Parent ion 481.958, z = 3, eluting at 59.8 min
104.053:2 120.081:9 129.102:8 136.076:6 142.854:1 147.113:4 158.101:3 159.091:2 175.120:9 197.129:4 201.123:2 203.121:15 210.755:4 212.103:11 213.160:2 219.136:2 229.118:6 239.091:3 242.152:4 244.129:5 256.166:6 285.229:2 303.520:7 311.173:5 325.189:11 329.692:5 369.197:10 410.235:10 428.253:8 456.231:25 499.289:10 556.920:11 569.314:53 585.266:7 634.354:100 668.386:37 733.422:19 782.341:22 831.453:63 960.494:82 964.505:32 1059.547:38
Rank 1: ALATAAVIVPNLYK
Posterior probability: 90%
Modifications: none
Molecular formula: C68H114N16O18
Calculated monoisotopic mass: 1442.8497 Da
Intensity explained: 29%
Backbone bonds with an ion: 6 of 13
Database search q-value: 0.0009
Precursor neutral mass: 1442.852 Da
Stretches of unproven order: A1-A3, T4-A5, V7-I8, P10-Y13
Fragment assignments: 129.10: y1-H2O | 136.08: immonium Y | 147.11: y1 | 242.15: internal-AAV | 244.13: internal-ATA | 256.17: b3 | 311.17: internal-VPN | 325.19: internal-PNL | 410.24: b5-H2O | 428.25: b5 | 499.29: b6 | 634.35: y5 | 733.42: y6
Probably mixed in: MVGVVEYVLSGHR, charge 3, m/z 482.59; its peaks: 175.12: y1 | 369.20: y3 | 456.23: y4 | 569.31: y5 | 668.39: y6 | 831.45: y7 | 960.49: y8

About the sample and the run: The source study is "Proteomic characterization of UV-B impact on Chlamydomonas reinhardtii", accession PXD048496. The biological source of the sample is Chlamydomonas reinhardtii. Recorded for this sample: material: cells, membrane-enriched pellet; treatment: control (UV-B blocked); time: 16 h; medium: High Salt Medium. The digestion used trypsin. MS used: Q Exactive HF.